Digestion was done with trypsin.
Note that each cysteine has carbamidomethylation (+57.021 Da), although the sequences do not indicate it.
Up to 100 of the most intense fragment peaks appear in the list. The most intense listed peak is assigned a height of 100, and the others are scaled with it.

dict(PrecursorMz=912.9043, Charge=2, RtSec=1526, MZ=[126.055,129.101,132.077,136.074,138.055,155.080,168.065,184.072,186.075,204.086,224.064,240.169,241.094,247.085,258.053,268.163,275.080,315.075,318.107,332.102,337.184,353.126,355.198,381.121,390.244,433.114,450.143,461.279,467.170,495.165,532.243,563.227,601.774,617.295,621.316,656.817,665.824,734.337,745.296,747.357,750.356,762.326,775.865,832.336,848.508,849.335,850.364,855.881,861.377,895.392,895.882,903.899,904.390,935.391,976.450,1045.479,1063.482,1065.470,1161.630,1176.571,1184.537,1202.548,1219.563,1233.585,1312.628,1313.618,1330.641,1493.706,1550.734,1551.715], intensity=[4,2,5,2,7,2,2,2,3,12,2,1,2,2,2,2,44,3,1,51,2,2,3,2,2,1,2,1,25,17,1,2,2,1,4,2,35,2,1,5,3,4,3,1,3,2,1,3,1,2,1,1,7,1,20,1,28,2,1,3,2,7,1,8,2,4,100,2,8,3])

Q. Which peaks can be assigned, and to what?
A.
ion	m/z
y1-H2O	129.101
immonium Y	136.074
PG internal	155.080
a2	247.085
b2-NH3	258.053
PGI internal	268.163
b2	275.080
b3-NH3	315.075
b3	332.102
PGIS internal	355.198
CGY internal	381.121
y3	390.244
y4	461.279
a4	467.170
b4	495.165
y9^2+	532.243
y11^2+	617.295
y5	621.316
y12-H2O^2+	656.817
y12^2+	665.824
b7-NH3	745.296
y13^2+	747.357
y6	750.356
b7	762.326
y14^2+	775.865
b8-NH3	832.336
y15^2+	855.881
precursor-H2O^2+	903.899
precursor-NH3^2+	904.390
y8	976.450
y9-H2O	1045.479
y9	1063.482
y10	1176.571
y11	1233.585
y12-H2O	1312.628
y12-NH3	1313.618
y12	1330.641
y13	1493.706
y14	1550.734

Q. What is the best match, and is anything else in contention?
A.
* NCGYPGISPEECASRK [0.99]

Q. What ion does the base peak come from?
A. At m/z 1330.641 the ion is y12, which denotes the last 12 residues (PGISPEECASRK), charge 1+.

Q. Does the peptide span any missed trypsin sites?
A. The number of missed sites is 1: after R15.